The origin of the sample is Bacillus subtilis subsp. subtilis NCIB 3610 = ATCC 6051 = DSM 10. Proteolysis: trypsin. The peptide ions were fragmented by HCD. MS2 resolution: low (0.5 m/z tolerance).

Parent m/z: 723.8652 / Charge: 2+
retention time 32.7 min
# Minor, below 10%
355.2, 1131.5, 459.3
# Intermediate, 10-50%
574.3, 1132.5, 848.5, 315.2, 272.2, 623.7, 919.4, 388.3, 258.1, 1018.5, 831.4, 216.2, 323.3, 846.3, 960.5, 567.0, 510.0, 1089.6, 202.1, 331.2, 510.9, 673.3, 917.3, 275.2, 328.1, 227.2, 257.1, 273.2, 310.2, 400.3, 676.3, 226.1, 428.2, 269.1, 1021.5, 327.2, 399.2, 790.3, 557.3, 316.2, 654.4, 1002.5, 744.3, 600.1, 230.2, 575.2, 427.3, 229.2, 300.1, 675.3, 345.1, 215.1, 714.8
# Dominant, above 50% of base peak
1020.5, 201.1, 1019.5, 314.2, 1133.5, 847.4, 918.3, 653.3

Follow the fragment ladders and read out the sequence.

For precursor m/z 723.8652 and charge 2+: neutral mass 1445.716 Da.

Starting from water plus a proton (19.018), the y series reads from the C-terminus:
y2 275.2: +256.2 = maybe K/Q + K/Q
y3 388.3: +113.1 = L/I
y4 574.3: +186.0 = W
y5 673.3: +99.0 = V
y6 744.3: +71.0 = A
y7 831.4: +87.1 = S
y8 960.5: +129.1 = E
y9 1089.6: +129.1 = E
What is left from the last y ion to MH+: 357.1 = a gap, left open

Result: [357.1 Da]EESAVWL[256.2 Da], incomplete where a mass is shown. Each L may be isoleucine.

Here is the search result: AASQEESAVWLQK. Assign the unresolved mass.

357.1 Da is AASQ, whose residues add up to 357.165.
256.2 Da is QK, whose residues add up to 256.154.
Calculated mass 1445.715 Da; observed 1445.716 Da.

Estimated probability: 0.99
Ions assigned:
653.3 y11++
574.3 y4
388.3 y3
831.4 y7
960.5 y8
1089.6 y9
673.3 y5
275.2 y2
257.1 y2-H2O
557.3 y4-NH3
744.3 y6
230.2 b3
575.2 y4 isotope
714.8 prec-H2O++
459.3 a5